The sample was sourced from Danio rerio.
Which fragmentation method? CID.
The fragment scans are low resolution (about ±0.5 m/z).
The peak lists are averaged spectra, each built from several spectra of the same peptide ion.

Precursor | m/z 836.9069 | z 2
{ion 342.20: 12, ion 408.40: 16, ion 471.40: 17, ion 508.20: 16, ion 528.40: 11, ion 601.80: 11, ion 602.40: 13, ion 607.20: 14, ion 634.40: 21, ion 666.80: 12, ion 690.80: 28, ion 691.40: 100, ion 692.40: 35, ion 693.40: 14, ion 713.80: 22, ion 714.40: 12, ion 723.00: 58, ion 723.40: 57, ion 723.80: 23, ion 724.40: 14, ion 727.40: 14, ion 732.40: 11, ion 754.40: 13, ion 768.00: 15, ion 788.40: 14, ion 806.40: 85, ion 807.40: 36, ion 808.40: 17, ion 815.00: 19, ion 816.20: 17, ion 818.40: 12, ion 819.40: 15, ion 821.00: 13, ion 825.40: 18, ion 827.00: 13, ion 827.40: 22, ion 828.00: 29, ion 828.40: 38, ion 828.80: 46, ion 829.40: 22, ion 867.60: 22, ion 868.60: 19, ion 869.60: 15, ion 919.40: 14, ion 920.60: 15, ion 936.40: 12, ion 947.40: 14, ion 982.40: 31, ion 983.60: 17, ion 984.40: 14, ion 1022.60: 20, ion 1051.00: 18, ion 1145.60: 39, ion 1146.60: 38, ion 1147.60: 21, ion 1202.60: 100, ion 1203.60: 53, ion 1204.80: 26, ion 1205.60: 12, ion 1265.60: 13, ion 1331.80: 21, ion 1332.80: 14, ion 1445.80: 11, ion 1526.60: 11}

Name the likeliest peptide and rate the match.
VELEGPEIDGPEGGFK (0.99)

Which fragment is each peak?
342.20 = b3 | 408.40 = y4 | 471.40 = b4 | 528.40 = b5 | 601.80 = y12^2+ | 634.40 = y6 | 691.40 = y7 | 692.40 = y7 isotope | 723.00 = y14^2+ | 754.40 = b7 | 788.40 = y8-H2O | 806.40 = y8 | 807.40 = y8 isotope | 828.00 = prec-H2O^2+ | 828.80 = prec-NH3^2+ | 867.60 = b8 | 919.40 = y9 | 982.40 = b9 | 983.60 = b9 isotope | 1145.60 = y11 | 1202.60 = y12 | 1203.60 = y12 isotope | 1265.60 = b12 | 1331.80 = y13 | 1332.80 = y13 isotope

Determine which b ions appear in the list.
b3, b4, b5, b7, b8, b9 and b12.

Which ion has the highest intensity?
The annotation at m/z 691.40 is y7, which stands for the last 7 residues (GPEGGFK), charge 1+.

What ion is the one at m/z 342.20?
The ion b3 gives the peak at m/z 342.20; it corresponds to the first 3 residues (VEL), charge 1+.